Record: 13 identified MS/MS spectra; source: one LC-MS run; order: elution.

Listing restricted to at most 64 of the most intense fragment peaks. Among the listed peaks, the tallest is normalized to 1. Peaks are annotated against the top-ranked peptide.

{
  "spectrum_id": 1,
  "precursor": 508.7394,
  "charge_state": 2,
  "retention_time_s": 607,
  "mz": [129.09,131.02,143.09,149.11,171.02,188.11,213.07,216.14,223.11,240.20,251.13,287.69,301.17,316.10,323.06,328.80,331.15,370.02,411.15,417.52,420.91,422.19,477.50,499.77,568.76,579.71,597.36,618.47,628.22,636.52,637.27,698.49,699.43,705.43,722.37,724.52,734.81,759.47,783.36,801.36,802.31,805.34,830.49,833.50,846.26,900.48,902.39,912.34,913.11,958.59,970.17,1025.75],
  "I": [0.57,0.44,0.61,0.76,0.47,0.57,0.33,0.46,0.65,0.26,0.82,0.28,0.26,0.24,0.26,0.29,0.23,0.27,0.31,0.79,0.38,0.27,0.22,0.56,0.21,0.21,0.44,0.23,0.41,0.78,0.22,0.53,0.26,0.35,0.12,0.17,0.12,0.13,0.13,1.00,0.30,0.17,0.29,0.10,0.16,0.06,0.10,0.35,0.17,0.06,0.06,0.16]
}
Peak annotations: y3 411.15 | y5 597.36 | y6 698.49 | y7 801.36 | y8 902.39 | b2 216.14 | y1-H2O 129.09 | y7-H2O 783.36 | b3-H2O 301.17 | a2 188.11 | parent-H2O^2 499.77 | y6 M+1 699.43 | y7 M+1 802.31
Interpretation: NTCTSVYTK
Confidence: probable
Also possible: nothing close

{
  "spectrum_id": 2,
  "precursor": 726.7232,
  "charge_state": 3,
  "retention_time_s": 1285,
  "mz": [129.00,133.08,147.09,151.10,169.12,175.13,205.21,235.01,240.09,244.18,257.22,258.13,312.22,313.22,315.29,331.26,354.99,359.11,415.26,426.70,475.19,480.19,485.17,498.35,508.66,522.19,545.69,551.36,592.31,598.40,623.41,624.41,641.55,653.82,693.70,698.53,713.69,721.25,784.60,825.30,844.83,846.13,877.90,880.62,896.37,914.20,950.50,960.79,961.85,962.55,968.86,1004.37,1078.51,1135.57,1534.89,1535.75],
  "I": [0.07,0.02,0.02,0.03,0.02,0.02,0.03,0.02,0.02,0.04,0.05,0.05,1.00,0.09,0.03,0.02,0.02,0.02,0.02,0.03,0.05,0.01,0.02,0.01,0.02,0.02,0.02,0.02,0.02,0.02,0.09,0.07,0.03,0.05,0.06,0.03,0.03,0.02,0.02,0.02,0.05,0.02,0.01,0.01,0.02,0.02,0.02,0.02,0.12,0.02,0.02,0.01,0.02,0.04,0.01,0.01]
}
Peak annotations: y1 147.09 | y4^2 244.18 | y6 713.69 | y7 784.60 | y10 1135.57 | y16^2 844.83 | y18^2 961.85 | y18^3 641.55 | y2-NH3 258.13 | b12-H2O^2 623.41
Interpretation: KKPHASVGTHGYMAPEVLQK
Confidence: probable
Also possible: nothing close

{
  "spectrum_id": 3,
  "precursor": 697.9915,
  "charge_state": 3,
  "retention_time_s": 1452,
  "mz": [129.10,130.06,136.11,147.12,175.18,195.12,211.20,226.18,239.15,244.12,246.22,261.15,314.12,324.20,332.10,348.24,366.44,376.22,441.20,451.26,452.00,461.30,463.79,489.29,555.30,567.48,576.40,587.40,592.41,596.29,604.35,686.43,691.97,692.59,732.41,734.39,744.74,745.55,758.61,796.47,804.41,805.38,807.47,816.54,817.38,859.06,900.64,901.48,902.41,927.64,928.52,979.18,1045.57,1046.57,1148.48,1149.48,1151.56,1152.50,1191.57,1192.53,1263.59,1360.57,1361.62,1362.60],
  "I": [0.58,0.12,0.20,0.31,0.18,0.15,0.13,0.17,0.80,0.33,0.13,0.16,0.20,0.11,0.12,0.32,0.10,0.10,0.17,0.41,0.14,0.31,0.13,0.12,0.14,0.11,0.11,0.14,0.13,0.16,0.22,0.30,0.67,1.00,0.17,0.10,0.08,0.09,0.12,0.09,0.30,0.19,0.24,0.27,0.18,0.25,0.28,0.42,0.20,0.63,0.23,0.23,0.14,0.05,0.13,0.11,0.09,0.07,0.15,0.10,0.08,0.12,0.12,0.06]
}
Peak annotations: y1 147.12 | y2 261.15 | y3 348.24 | y4 461.30 | y5 576.40 | y7 804.41 | y8 901.48 | y8^2 451.26 | y10 1045.57 | y11 1148.48 | y12 1263.59 | y13 1360.57 | y14^2 744.74 | y16^2 859.06 | y17^2 927.64 | b2 239.15 | b3 376.22 | b4 489.29 | b5 604.35 | b6 732.41 | b11 1191.57 | b11^2 596.29 | b15^2 816.54 | y1-H2O 129.10 | y2-NH3 244.12 | b11-H2O^2 587.40 | b15-H2O^2 807.47 | a2 211.20 | parent-H2O^3 691.97 | y7 M+1 805.38 | y8 M+1 902.41 | y10 M+1 1046.57 | y11 M+1 1149.48 | b11 M+1 1192.53 | y13 M+1 1361.62
Interpretation: HTHIDKPDCSGPPMDISNK
Confidence: probable
Also possible: nothing close

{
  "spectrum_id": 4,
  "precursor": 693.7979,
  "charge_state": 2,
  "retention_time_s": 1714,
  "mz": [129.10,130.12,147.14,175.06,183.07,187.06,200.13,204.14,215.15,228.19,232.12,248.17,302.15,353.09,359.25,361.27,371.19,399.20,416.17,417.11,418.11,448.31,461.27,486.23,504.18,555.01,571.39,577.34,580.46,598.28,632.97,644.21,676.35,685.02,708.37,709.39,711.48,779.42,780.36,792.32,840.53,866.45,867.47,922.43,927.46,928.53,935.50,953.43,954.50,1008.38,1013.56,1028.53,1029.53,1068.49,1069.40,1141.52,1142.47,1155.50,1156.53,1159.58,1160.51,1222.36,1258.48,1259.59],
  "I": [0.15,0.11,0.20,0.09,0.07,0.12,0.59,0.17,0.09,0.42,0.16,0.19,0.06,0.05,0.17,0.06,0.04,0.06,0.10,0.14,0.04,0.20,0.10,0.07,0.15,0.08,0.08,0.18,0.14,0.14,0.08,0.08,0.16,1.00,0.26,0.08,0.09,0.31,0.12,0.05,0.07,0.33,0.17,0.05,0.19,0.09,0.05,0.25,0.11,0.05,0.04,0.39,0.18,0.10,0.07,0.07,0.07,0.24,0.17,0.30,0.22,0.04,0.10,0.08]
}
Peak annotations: y1 147.14 | y2 248.17 | y3 361.27 | y4 448.31 | y5 577.34 | y6 708.37 | y7 779.42 | y8 866.45 | y9 953.43 | y10 1068.49 | y11 1155.50 | y12 1258.48 | b2 232.12 | y1-H2O 129.10 | y9-H2O 935.50 | b2-NH3 215.15 | b3-NH3 302.15 | b4-H2O 416.17 | b4-NH3 417.11 | b5-NH3 504.18 | b8-H2O 792.32 | b9-NH3 922.43 | b10-H2O 1008.38 | b12-H2O 1222.36 | a2 204.14 | parent-H2O^2 685.02 | b4-NH3 M+1 418.11 | y6 M+1 709.39 | y7 M+1 780.36 | y8 M+1 867.47 | y9 M+1 954.50 | y10 M+1 1069.40 | y11 M+1 1156.53 | y12 M+1 1259.59
Interpretation: QCSDSSAMESLTK
Confidence: probable
Also possible: nothing close

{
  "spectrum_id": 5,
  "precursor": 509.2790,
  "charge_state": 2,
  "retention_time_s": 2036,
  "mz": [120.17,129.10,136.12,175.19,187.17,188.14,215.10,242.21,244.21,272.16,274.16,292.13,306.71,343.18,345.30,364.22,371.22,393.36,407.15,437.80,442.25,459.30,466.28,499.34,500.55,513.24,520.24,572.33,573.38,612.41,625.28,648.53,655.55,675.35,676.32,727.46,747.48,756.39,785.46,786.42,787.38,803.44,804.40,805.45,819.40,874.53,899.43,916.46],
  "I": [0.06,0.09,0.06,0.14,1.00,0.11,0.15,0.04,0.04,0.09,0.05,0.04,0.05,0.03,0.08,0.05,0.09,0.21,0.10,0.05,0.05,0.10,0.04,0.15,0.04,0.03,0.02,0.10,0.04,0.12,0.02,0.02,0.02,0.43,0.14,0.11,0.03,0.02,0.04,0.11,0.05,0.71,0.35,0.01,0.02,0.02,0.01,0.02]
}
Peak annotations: y1 175.19 | y2 274.16 | y3 345.30 | y4 459.30 | y5 572.33 | y6 675.35 | y7 803.44 | y8 916.46 | b2 215.10 | b3 343.18 | y4-NH3 442.25 | y7-H2O 785.46 | y7-NH3 786.42 | a2 187.17 | y5 M+1 573.38 | y6 M+1 676.32 | y7-NH3 M+1 787.38 | y7 M+1 804.40
Interpretation: TLQCLNAVR
Confidence: probable
Also possible: nothing close

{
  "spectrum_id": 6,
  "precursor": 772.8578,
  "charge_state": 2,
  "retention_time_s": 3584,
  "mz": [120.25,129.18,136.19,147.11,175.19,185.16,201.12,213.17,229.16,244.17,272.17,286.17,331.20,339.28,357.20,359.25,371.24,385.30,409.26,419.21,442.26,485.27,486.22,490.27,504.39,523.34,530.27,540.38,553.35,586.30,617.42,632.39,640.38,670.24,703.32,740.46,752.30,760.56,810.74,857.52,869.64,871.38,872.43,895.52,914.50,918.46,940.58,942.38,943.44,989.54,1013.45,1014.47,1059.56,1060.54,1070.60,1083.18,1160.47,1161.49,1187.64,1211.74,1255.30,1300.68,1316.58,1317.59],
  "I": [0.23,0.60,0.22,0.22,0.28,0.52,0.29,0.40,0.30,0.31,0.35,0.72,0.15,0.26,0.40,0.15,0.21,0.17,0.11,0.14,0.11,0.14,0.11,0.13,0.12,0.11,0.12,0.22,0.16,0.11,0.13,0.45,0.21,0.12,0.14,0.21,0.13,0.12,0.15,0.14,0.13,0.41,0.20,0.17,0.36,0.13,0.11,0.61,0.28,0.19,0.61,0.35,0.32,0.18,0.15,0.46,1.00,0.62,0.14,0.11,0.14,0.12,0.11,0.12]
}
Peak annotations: y1 147.11 | y3 409.26 | y5 553.35 | y6 640.38 | y8 871.38 | y9 942.38 | y10 1013.45 | y11 1160.47 | y13 1316.58 | b2 229.16 | b3 286.17 | b4 385.30 | y1-H2O 129.18 | y2-H2O 244.17 | a2 201.12 | a4 357.20 | a5 504.39 | y8 M+1 872.43 | y9 M+1 943.44 | y10 M+1 1014.47 | y11 M+1 1161.49
Interpretation: IDGVFAACQSGSFDK
Confidence: probable
Also possible: nothing close

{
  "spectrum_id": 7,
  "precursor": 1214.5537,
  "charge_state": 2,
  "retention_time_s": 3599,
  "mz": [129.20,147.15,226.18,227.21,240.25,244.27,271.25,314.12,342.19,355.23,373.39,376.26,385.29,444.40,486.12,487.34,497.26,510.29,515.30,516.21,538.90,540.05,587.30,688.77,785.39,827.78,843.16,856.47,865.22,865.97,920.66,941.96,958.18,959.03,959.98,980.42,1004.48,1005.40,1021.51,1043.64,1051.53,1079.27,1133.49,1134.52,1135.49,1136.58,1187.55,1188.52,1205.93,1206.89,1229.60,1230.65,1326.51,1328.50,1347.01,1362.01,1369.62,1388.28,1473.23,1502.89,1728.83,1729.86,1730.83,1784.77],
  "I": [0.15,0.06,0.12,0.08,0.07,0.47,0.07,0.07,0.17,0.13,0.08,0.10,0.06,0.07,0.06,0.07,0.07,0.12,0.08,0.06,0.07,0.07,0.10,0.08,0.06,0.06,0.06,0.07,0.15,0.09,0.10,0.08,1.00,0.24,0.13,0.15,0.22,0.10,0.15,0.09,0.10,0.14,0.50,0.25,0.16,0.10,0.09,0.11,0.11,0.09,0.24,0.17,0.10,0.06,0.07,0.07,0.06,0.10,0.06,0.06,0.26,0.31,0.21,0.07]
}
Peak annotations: y1 147.15 | y2 244.27 | y3 373.39 | y4 444.40 | y5 515.30 | y11 1188.52 | b3 271.25 | b4 342.19 | b6 510.29 | b13 1369.62 | b16 1729.86 | y1-H2O 129.20 | y2-H2O 226.18 | y3-H2O 355.23 | y5-H2O 497.26 | a4 314.12 | b9 or b16^2 865.22 | b16 M+1 1730.83
Interpretation: KAAAPAPEEEMDECEQALAAEPK
Confidence: probable
Also possible: nothing close

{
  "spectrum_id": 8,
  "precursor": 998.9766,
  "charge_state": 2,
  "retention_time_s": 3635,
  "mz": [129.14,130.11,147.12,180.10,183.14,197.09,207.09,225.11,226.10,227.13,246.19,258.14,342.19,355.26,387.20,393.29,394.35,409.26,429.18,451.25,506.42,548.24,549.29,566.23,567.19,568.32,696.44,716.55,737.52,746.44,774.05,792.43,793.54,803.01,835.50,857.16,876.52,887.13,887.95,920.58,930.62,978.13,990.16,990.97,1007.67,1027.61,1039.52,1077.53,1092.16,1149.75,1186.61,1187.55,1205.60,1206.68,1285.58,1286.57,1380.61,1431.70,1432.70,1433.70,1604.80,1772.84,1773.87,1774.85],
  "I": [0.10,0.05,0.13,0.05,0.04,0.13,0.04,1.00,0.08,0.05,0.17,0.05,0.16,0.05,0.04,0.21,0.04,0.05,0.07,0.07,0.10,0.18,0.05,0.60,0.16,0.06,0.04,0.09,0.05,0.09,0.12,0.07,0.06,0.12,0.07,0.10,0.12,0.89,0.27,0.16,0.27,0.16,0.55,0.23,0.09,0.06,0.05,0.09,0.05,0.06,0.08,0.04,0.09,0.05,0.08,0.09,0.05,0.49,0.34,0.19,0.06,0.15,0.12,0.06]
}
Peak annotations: y1 147.12 | y2 246.19 | y3 393.29 | y4 506.42 | y9 1077.53 | y10 1205.60 | y12 1431.70 | y12^2 716.55 | y13^2 774.05 | y15 1772.84 | y15^2 887.13 | y16^2 930.62 | b2 225.11 | b4 451.25 | b5 566.23 | b7 792.43 | b8 920.58 | b13^2 746.44 | b14 1604.80 | b14^2 803.01 | b15^2 876.52 | y1-H2O 129.14 | b2-H2O 207.09 | b5-H2O 548.24 | a2 197.09 | parent-H2O^2 990.16 | y3 M+1 394.35 | b5-H2O M+1 549.29 | b5 M+1 567.19 | y10 M+1 1206.68 | y12 M+1 1432.70 | y15 M+1 1773.87
Interpretation: HSPEDPEKYSCFALFVK
Confidence: probable
Also possible: nothing close

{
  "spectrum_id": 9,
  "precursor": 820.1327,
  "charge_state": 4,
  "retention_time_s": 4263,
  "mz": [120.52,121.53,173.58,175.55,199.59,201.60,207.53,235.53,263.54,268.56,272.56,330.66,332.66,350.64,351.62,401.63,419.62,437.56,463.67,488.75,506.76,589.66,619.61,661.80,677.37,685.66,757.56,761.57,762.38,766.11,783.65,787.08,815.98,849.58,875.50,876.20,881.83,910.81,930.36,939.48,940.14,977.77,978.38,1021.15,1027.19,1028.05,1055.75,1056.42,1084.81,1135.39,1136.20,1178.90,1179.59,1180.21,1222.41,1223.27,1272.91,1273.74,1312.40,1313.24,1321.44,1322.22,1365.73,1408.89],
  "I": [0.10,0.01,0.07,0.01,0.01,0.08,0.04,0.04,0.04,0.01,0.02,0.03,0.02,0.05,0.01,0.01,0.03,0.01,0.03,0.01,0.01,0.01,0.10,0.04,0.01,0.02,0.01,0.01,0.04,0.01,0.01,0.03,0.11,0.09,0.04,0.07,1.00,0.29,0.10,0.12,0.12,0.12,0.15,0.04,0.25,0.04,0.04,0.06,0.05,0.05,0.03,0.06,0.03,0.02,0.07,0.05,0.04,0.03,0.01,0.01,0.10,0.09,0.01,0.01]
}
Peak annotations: y17^2 930.36 | y19^2 1027.19 | y21^2 1135.39 | y22^2 1178.90 | y23^2 1222.41 | y24^2 1272.91 | y25^2 1321.44 | y27^3 939.48 | y28^3 977.77 | parent-H2O^4 815.98
Interpretation: LSFDSSPTSSTDGHSSYGLDSGFCTISRLPR
Confidence: probable
Also possible: nothing close

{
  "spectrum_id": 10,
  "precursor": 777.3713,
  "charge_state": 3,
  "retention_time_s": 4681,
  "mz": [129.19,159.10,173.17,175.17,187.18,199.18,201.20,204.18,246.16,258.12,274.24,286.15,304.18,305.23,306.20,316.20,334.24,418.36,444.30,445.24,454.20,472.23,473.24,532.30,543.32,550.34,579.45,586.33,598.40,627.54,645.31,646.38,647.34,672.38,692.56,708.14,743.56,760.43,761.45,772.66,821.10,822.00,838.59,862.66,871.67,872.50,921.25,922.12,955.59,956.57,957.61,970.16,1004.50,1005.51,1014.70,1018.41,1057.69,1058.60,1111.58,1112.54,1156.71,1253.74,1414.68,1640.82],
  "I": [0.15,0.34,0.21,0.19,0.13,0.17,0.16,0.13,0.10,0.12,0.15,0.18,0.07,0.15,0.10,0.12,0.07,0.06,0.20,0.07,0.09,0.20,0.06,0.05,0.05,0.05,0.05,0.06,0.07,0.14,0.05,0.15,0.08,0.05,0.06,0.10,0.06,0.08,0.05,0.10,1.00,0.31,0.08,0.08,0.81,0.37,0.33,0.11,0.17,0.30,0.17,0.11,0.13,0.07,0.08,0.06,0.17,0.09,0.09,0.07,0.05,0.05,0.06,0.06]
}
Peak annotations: y2 204.18 | y3 305.23 | y4 418.36 | y9 1111.58 | y12 1414.68 | y12^2 708.14 | y13^2 772.66 | y14 1640.82 | y14^2 821.10 | y15^2 871.67 | y16^2 921.25 | y18^2 1057.69 | b3 304.18 | y1-H2O 129.19 | y2-NH3 187.18 | y5-H2O 586.33 | y15-H2O^2 862.66 | b2-H2O 199.18 | b3-H2O 286.15 | b6-H2O 672.38 | b17-H2O^2 1004.50 | b4-H2O or y12^3 472.23 | imm(W) 159.10 | y9 M+1 1112.54
Interpretation: ESSWVTPESCLYKESWLTGK
Confidence: probable
Also possible: nothing close

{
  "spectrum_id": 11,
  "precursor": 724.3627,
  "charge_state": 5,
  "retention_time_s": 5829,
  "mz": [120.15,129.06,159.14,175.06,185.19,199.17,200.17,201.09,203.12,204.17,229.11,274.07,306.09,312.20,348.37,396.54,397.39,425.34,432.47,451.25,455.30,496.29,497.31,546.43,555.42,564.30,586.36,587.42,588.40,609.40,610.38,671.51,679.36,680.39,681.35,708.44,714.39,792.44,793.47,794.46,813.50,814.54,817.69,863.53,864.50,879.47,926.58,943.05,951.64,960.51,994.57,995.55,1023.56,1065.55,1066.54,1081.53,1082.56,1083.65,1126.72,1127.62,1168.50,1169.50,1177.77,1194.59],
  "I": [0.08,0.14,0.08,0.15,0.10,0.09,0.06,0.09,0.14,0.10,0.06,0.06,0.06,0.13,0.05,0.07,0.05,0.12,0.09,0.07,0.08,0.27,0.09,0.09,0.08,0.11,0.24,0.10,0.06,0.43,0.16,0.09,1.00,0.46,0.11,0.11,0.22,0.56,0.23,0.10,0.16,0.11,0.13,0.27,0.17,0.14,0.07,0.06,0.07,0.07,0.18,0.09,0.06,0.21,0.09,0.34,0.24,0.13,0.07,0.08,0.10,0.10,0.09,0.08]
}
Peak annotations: y1 175.06 | y2 312.20 | y3 425.34 | y4 496.29 | y5 609.40 | y6 708.44 | y8 879.47 | y9 994.57 | y10 1081.53 | y11 1194.59 | y12^2 671.51 | y21^2 1126.72 | y23^3 817.69 | y27^3 943.05 | b3 451.25 | b4 564.30 | b5 679.36 | b6 792.44 | b7 863.53 | b7^2 432.47 | b9 1065.55 | b10 1168.50 | a1 129.06 | imm(F) 120.15 | y4 M+1 497.31 | y5 M+1 610.38 | b5 M+1 680.39 | b6 M+1 793.47 | b7 M+1 864.50 | b9 M+1 1066.54 | y10 M+1 1082.56
Interpretation: RFFLDIASDCPTSDAVNHSLSFISDGNVLALHR
Confidence: probable
Also possible: nothing close

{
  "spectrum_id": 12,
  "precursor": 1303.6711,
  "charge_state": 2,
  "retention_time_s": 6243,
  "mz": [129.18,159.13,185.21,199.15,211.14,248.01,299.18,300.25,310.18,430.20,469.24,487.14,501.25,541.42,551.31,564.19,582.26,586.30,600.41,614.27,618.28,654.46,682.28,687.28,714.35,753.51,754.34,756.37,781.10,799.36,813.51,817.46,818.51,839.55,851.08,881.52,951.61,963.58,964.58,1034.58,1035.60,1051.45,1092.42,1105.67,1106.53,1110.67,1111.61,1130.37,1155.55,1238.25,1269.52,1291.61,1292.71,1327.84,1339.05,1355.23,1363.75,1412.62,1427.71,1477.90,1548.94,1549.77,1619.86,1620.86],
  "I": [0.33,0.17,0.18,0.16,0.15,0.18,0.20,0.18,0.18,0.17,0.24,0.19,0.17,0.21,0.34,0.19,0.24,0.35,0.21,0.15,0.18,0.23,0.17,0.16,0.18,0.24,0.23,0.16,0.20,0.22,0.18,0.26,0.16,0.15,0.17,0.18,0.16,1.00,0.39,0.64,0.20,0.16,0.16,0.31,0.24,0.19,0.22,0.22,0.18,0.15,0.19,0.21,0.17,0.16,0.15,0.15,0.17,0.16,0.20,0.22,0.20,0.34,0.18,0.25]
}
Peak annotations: y2 310.18 | y4 551.31 | y5 682.28 | y6 753.51 | y8 963.58 | y9 1034.58 | y10 1105.67 | y11 1291.61 | y13 1477.90 | y14 1548.94 | y15 1619.86 | b6 618.28 | b8 817.46 | y1-H2O 129.18 | b3-H2O 299.18 | b5-H2O 487.14 | b6-H2O 600.41 | b8-H2O 799.36 | b12-H2O 1111.61 | imm(W) 159.13 | b8 M+1 818.51 | y8 M+1 964.58 | y9 M+1 1035.60 | y10 M+1 1106.53 | y11 M+1 1292.71
Interpretation: STQSTLQAGLAADAWAAPIAMQIYK
Confidence: secure
Also possible: nothing close

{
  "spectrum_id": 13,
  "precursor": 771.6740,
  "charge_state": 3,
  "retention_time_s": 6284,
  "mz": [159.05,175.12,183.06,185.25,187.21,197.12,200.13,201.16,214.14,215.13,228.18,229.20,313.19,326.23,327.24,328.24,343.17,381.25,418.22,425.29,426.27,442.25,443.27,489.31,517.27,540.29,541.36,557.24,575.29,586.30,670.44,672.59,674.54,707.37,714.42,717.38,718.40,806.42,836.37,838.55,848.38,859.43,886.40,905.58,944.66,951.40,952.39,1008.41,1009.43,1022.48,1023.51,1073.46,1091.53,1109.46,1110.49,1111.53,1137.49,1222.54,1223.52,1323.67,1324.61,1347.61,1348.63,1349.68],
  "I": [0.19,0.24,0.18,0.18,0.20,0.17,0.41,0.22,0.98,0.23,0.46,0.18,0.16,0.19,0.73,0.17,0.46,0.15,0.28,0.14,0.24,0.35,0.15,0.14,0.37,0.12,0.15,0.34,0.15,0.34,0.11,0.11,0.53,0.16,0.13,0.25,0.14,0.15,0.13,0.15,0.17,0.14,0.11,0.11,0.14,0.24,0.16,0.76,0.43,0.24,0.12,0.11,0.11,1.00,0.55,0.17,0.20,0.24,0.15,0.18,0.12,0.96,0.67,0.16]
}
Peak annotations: y1 175.12 | y4 586.30 | y5 717.38 | y6 848.38 | y7 951.40 | y8 1008.41 | y9 1109.46 | y10 1222.54 | y11 1323.67 | b4 418.22 | b5 517.27 | b8 859.43 | b10-H2O 1073.46 | b10 or y19^2 1091.53 | y5 M+1 718.40 | y7 M+1 952.39 | y8 M+1 1009.43 | y9 M+1 1110.49 | y10 M+1 1223.52 | y11 M+1 1324.61
Interpretation: MSAQVPMNMTITGCMMTFYR
Confidence: probable
Also possible: nothing close

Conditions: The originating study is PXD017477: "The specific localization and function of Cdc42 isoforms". Sample species: Homo sapiens. Conditions of this sample: strain: HEK; material: cell lysate; extract: GFP-Trap immunoprecipitation, on-bead trypsin/LysC digest; time: 2 days after transfection. The proteins were cleaved with trypsin. Instrument and fragmentation method: Orbitrap Fusion, HCD. Fragment masses are of low resolution, good to about 0.5 m/z.